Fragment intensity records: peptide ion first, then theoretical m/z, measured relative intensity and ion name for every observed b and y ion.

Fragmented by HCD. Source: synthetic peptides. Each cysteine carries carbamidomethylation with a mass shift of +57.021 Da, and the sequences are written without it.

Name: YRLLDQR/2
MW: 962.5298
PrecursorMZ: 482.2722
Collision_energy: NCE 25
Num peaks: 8
175.119 4 y1
303.178 99 y2
320.172 2 b2
531.289 1 y4
546.340 1 b4
644.373 4 y5
661.367 100 b5
789.425 2 b6

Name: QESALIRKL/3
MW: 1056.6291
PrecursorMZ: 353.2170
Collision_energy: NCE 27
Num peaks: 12
132.102 72 y1
260.197 8 y2
265.195 20 y4++
321.737 62 y5++
357.255 42 y6++
400.771 89 y7++
416.298 42 y3
463.775 46 b8++
465.293 13 y8++
529.382 100 y4
642.466 63 y5
713.503 10 y6

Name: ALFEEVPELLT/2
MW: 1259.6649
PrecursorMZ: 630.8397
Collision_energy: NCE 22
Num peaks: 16
120.066 18 y1
185.128 10 b2
233.150 22 y2
332.197 7 b3
346.234 3 y3
461.239 8 b4
572.329 80 y5
590.282 22 b5
671.397 9 y6
689.350 63 b6
800.440 3 y7
915.446 32 b8
929.483 5 y8
1028.530 100 b9
1076.551 2 y9
1141.614 18 b10

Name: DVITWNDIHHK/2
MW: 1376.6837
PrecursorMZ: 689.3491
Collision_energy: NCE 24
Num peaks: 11
147.113 16 y1
215.103 44 b2
328.187 24 b3
429.234 25 b4
525.759 32 y8++
582.301 48 y9++
763.385 44 y6
949.464 28 y7
1050.512 100 y8
1094.526 15 b9
1163.596 25 y9

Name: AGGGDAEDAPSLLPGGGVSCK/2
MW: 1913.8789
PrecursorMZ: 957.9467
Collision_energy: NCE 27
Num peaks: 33
129.066 1 b2
147.113 1 y1
243.109 1 b4
307.143 2 y2
358.136 8 b5
394.175 8 y3
429.173 5 b6
493.244 1 y4
550.265 2 y5
558.215 8 b7
586.311 1 y12++
607.287 3 y6
621.829 1 y13++
664.308 4 y7
673.242 11 b8
744.279 18 b9
761.361 100 y8
841.332 1 b10
874.445 16 y9
893.917 1 y19++
922.428 1 y20++
928.364 1 b11
987.529 3 y10
1041.448 4 b12
1074.561 3 y11
1154.532 10 b13
1171.614 43 y12
1242.651 8 y13
1251.585 1 b14
1357.678 8 y14
1486.721 3 y15
1521.718 1 b18
1557.758 1 y16

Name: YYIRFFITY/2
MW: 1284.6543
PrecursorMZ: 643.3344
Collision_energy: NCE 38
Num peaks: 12
182.081 100 y1
283.129 63 y2
298.663 2 b4++
327.134 19 b2
596.319 37 b4
743.388 24 b5
846.451 15 y6
890.456 92 b6
959.535 29 y7
1003.540 33 b7
1104.588 7 b8
1122.598 10 y8

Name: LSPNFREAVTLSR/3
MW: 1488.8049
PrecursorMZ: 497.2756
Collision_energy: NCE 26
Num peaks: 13
175.119 1 y1
201.123 12 b2
238.645 1 y4++
262.151 1 y2
375.235 2 y3
458.238 1 b8++
466.270 1 y8++
476.283 5 y4
539.804 4 y9++
575.351 2 y5
596.825 9 y10++
645.352 100 y11++
688.868 21 y12++

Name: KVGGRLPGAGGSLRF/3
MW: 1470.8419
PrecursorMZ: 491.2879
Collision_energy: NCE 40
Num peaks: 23
166.086 4 y1
228.171 3 b2
249.661 1 b5++
322.187 3 y2
354.195 1 y7++
382.706 1 y8++
431.233 8 y9++
435.271 2 y3
487.775 1 y10++
498.315 1 b5
519.296 1 b12++
522.303 2 y4
565.825 1 y11++
575.838 2 b13++
579.325 3 y5
594.336 4 y12++
622.847 100 y13++
636.346 11 y6
672.381 81 y14++
707.383 4 y7
764.405 10 y8
861.458 36 y9
974.542 9 y10

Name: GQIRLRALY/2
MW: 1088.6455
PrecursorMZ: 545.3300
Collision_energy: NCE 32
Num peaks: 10
182.081 100 y1
186.087 37 b2
295.165 7 y2
299.171 5 b3
362.732 22 b6++
398.251 13 b7++
452.790 8 y7++
454.793 20 b8++
522.303 6 y4
635.388 22 y5

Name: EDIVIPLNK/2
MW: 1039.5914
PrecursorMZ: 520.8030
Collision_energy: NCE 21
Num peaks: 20
147.113 1 y1
236.150 1 y4++
245.077 16 b2
261.156 2 y2
292.692 1 y5++
342.226 2 y6++
358.161 15 b3
374.240 1 y3
398.768 6 y7++
456.282 1 y8++
457.229 12 b4
471.293 100 y4
570.313 6 b5
584.377 44 y5
667.366 1 b6
683.445 30 y6
780.450 1 b7
796.529 7 y7
894.493 1 b8
911.556 1 y8

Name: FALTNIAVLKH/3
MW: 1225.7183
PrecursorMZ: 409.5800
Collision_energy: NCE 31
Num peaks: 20
156.077 100 y1
199.132 1 y3++
219.113 41 b2
248.666 4 y4++
284.172 24 y2
332.197 8 b3
340.726 3 y6++
397.256 27 y3
397.748 8 y7++
433.245 4 b4
448.272 23 y8++
496.324 34 y4
504.814 9 y9++
540.332 5 y10++
547.287 14 b5
567.361 57 y5
660.372 6 b6
680.445 12 y6
794.488 14 y7
895.536 11 y8

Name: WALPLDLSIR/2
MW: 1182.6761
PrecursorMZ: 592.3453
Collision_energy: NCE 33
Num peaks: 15
175.119 3 y1
258.124 71 b2
288.203 1 y2
371.208 8 b3
375.235 2 y3
407.245 24 y7++
463.787 8 y8++
468.261 1 b4
488.319 12 y4
603.346 10 y5
696.372 1 b6
716.430 9 y6
813.483 100 y7
926.567 18 y8
997.604 11 y9

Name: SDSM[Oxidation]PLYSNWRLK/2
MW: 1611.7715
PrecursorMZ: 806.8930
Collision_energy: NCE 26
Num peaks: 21
147.113 4 y1
203.066 5 b2
260.197 4 y2
290.098 13 b3
416.298 5 y3
437.134 21 b4
534.186 4 b5
588.830 53 y9++
602.377 6 y4
647.271 9 b6
662.348 12 y10++
705.864 52 y11++
716.420 9 y5
733.840 2 b12++
763.377 2 y12++
803.452 38 y6
810.334 6 b7
966.516 36 y7
1079.600 8 y8
1176.652 100 y9
1353.589 2 b11

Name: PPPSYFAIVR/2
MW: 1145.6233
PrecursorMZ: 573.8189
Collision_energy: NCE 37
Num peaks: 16
175.119 17 y1
195.113 9 b2
274.187 3 y2
303.192 1 y5++
379.198 1 b4
387.271 3 y3
458.309 12 y4
476.766 27 y8++
525.293 55 y9++
605.377 21 y5
760.366 2 b7
768.440 22 y6
855.472 45 y7
873.451 1 b8
952.525 100 y8
1049.578 18 y9